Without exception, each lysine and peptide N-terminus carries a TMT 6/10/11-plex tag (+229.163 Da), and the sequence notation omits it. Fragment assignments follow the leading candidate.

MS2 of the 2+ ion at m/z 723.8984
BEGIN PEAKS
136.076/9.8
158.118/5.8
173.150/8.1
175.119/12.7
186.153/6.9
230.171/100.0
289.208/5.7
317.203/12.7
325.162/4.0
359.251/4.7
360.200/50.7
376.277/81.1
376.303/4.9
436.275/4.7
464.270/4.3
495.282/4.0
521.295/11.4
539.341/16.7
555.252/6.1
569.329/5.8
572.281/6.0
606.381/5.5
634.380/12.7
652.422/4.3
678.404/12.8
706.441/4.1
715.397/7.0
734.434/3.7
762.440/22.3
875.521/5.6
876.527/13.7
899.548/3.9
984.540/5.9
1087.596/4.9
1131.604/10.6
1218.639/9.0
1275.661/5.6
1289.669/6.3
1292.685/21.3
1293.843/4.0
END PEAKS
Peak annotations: 175.119 is y(1); 360.200 is y(3); 572.281 is y(5); 317.203 is b(1); 464.270 is b(2); 521.295 is b(3); 634.380 is b(4); 762.440 is b(5); 875.521 is b(6); 1087.596 is b(8); 555.252 is y(5)-NH3; 289.208 is a(1); 436.275 is a(2); 606.381 is a(4); 715.397 is prec-NH3 2+; 230.171 is whole tag
Suggested sequence: SFGLQLPDGQR
Assignment confidence: confident
Chemical formula: C61[13C]4H104N17[15N]O19 | Precursor error: -0.5 ppm | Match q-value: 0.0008 | From protein: Phosphoribosylformylglycinamidine synthase (PFAS, A0A8I3RP14) | Organism: Canis lupus | Neutral mass: 1445.782 Da

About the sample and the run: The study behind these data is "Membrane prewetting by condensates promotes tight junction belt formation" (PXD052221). Species: Canis lupus familiaris. Enzyme used for proteolysis: trypsin. MS instrument: Orbitrap Fusion Lumos.